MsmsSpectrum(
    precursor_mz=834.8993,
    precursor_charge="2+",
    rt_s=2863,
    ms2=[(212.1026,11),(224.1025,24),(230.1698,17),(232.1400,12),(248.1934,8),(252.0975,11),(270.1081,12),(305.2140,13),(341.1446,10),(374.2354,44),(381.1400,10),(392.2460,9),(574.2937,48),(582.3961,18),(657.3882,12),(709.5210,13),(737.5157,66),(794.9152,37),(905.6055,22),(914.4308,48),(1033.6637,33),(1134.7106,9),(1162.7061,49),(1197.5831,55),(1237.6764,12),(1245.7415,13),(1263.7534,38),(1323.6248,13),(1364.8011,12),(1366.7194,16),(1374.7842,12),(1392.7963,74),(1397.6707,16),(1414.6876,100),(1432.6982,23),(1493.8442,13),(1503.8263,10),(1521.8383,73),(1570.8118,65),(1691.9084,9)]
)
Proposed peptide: (+304.21)-S(+79.97)PSVPQDAAAEGR, 0.90
Mods: a TMTpro tag on the N-terminus and phosphorylation on S1
Monoisotopic mass: 1667.7841 Da
Mass error: -0.0 ppm
Share of listed intensity explained: 17%
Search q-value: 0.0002
Measured neutral mass: 1667.784 Da
Peak annotations: 232.1400 y2 | 305.2140 cleaved tag | 574.2937 y6 | 657.3882 b4-H3PO4 | 914.4308 y9 | 1197.5831 y12

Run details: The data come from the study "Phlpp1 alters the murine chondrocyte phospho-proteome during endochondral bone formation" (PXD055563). The sample originates from Mus musculus. Recorded for this sample: material: chondrocytes; extract: phosphopeptide enriched (Fe-NTA); fraction: 03. For digestion, trypsin was used. Instrument = Orbitrap Fusion Lumos.